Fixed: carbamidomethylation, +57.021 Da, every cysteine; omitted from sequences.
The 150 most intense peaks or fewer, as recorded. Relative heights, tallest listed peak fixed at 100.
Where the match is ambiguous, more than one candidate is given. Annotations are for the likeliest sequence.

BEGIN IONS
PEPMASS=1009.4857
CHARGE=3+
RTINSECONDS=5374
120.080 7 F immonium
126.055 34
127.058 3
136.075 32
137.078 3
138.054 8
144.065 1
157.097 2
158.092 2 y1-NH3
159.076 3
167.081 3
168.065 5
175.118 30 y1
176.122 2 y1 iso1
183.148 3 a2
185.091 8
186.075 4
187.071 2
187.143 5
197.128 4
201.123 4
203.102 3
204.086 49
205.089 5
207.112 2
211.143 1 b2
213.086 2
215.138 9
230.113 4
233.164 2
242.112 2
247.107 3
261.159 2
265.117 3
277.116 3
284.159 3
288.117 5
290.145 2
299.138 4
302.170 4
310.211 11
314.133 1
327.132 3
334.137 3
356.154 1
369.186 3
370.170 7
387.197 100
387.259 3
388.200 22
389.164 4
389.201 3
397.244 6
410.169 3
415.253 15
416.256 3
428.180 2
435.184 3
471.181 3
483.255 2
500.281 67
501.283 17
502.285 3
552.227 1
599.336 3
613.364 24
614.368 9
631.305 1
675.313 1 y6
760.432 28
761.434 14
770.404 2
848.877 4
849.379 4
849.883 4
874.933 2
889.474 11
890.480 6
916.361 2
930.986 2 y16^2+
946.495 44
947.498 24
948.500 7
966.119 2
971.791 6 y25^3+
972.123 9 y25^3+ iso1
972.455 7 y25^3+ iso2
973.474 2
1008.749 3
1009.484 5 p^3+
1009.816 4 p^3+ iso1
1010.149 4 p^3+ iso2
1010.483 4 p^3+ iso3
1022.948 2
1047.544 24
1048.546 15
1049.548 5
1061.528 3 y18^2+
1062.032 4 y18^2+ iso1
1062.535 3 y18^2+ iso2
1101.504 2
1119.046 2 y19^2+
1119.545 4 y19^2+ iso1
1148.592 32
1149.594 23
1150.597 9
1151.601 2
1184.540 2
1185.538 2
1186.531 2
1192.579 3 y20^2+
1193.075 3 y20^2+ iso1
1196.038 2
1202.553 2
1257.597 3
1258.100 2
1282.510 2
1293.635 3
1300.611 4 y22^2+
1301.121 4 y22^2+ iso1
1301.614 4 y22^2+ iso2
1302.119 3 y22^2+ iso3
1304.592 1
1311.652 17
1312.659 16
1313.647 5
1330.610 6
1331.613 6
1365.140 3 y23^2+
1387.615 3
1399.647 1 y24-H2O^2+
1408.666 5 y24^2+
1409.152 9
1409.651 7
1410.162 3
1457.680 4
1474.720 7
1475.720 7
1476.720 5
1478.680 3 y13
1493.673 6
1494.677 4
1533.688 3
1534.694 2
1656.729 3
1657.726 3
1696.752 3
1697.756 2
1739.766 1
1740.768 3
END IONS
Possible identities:
#1 IPSESEFDFNLLRPTMNNFVNGQSNR 90%
Mods: none
Molecular formula: C131H200N38O43S
Precursor mass error: +0.0 ppm
Share of listed intensity explained: 12%
Cleavages seen: 11 of 25
Protein: Protein RCR2 (RCR2, Q03446)
Species: Saccharomyces cerevisiae
Residues whose order the peaks leave open: S5-E6, F9-N10, L11-R13, P14-V20, N21-N25

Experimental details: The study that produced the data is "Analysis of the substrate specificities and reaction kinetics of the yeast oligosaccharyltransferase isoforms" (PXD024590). The material is from Saccharomyces cerevisiae. The sample: strain: BY4742 derivative; material: purified oligosaccharyltransferase complex; genotype: OST3 complex only (ost6 deletion, OST3 overexpression, OST4-1D4 tag); extract: tryptic peptides, EndoH deglycosylated. Peptides were generated by digestion with trypsin. Instrument = Q Exactive; fragmentation = HCD.